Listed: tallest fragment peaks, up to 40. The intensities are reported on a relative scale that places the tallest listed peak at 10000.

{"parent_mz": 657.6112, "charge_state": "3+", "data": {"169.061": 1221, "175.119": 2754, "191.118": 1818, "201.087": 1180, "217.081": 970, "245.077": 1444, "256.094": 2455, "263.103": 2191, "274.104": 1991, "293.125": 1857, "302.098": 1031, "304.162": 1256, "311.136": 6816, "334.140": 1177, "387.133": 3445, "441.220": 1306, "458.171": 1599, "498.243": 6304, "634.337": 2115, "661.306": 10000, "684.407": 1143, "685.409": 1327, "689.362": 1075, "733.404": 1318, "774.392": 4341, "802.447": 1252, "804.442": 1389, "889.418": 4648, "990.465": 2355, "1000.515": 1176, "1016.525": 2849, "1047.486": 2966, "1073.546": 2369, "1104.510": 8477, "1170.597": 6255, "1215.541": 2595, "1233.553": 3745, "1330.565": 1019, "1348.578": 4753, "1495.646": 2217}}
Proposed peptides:
1. EGSMAFDEGGTDIYGHER [firm]
PTMs: none
Theoretical neutral mass: 1969.8112 Da
Precursor error: +0.3 ppm
Matched intensity: 69%
Bonds covered: 14 of 17
Species: Streptomyces rimosus
Residues the ladder does not order: E1-S3, M4-A5
Peak annotations:
m/z 169.061: b2-H2O
m/z 175.119: y1
m/z 217.081: int(TD)
m/z 245.077: int(DE)
m/z 256.094: b3-H2O
m/z 263.103: int(FD)
m/z 274.104: b3
m/z 302.098: int(DEG)
m/z 304.162: y2
m/z 334.140: int(AFD)
m/z 387.133: b4-H2O
m/z 441.220: y3
m/z 458.171: b5-H2O
m/z 498.243: y4
m/z 661.306: y5
m/z 774.392: y6
m/z 889.418: y7
m/z 990.465: y8
m/z 1047.486: y9
m/z 1104.510: y10
m/z 1215.541: y11-H2O
m/z 1233.553: y11
m/z 1330.565: y12-H2O
m/z 1348.578: y12
m/z 1495.646: y13

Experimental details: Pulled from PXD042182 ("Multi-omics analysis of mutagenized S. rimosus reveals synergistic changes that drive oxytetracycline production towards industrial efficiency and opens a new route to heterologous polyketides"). Sample from Streptomyces rimosus subsp. rimosus. Recorded for this sample: material: cells. The protein sample was treated with trypsin for digestion. What were the spectra measured on? Q Exactive HF. Fragment peaks have been charge-reduced to 1+ wherever their charge could be determined.